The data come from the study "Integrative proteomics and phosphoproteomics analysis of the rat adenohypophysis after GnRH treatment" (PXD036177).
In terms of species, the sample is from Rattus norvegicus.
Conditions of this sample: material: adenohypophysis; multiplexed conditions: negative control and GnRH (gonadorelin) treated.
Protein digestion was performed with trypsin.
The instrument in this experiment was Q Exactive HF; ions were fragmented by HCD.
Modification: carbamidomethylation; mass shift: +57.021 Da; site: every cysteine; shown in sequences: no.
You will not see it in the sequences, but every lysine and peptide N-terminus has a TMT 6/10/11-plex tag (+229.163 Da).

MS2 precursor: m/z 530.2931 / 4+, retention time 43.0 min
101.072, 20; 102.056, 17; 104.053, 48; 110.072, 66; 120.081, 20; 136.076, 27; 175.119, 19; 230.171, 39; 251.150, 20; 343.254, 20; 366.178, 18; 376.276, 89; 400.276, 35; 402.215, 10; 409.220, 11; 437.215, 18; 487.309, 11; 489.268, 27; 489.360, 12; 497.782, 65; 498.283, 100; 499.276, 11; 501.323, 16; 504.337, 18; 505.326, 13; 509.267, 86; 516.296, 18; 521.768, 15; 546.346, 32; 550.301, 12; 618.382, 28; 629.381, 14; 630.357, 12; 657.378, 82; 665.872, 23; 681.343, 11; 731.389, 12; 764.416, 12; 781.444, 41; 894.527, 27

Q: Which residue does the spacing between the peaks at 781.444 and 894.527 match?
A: The residue mass of leucine or isoleucine (L/I) is 113.084, which matches the gap of 113.083.

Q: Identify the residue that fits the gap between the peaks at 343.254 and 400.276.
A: Spacing 57.022 -> glycine (G), residue mass 57.021.

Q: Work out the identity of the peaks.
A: 376.28 (y1), 504.34 (y2), 618.38 (y3), 781.44 (y4), 894.53 (y5), 516.30 (y6^2+), 630.36 (y8^2+), 665.87 (y9^2+), 731.39 (y10^2+), 343.25 (b1), 400.28 (b2), 657.38 (b4), 487.31 (y2-NH3), 764.42 (y4-NH3), 501.32 (a3), 629.38 (a4), 251.15 (int. LH), 366.18 (int. DLH), 437.22 (int. ADLH), 101.07 (imm. Q), 102.06 (imm. E), 104.05 (imm. M), 110.07 (imm. H), 136.08 (imm. Y), 230.17 (intact tag)

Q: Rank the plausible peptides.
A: LGEQMADLHLYNQK, probability 0.99

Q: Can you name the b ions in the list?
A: b1, b2 and b4.